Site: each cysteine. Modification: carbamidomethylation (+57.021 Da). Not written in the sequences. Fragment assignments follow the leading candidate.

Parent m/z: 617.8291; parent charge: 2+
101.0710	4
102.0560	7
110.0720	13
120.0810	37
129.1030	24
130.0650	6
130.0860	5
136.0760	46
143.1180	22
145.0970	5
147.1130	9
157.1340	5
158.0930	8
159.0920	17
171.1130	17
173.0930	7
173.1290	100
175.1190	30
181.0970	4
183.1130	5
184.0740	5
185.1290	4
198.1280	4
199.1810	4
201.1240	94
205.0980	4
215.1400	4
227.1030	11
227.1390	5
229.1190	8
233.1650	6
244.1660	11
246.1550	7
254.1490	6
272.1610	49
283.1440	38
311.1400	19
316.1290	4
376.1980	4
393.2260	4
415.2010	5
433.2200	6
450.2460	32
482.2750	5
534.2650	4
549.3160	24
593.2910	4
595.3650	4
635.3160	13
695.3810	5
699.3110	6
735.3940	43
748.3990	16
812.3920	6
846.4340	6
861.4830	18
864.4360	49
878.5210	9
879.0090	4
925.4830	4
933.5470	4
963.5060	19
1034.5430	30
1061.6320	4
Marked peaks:
175.1190: y1 +R
246.1550: y2 +A
393.2260: y3 +F
450.2460: y4 +G
549.3160: y5 +V
735.3940: y6 +W
864.4360: y7 +E
963.5060: y8 +V
1034.5430: y9 +A
201.1240: b2 +SL
272.1610: b3 +A
158.0930: y1-NH3
376.1980: y3-NH3
433.2200: y4-NH3
846.4340: y7-H2O
183.1130: b2-H2O
254.1490: b3-H2O
173.1290: a2
244.1660: a3
143.1180: int(AV-CO)
157.1340: int(LA-CO)
171.1130: int(AV)
185.1290: int(LA)
205.0980: int(GF)
229.1190: int(VE)
316.1290: int(EW)
415.2010: int(VEW)
102.0560: E immonium
120.0810: F immonium
159.0920: W immonium
First choice: SLAVEWVGFAR
Confidence: 99%
Modified residues: none; Monoisotopic mass: 1233.6506 Da; Mass error: -5.6 ppm; Matched intensity: 67%; Source protein: Sorbitol utilization protein SOU2 (NCU03803, Q1K7G8); Protein's organism: Neurospora crassa; Observed mass: 1233.644 Da

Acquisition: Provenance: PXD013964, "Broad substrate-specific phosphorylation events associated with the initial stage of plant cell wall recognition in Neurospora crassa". Sample species: Neurospora crassa. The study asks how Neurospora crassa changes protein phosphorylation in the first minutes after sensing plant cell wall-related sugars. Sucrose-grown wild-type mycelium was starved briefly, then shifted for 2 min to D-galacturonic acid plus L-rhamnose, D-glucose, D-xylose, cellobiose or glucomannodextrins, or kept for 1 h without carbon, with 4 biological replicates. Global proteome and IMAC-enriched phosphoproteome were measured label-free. Proteolytic enzyme: trypsin. MS used: Q Exactive.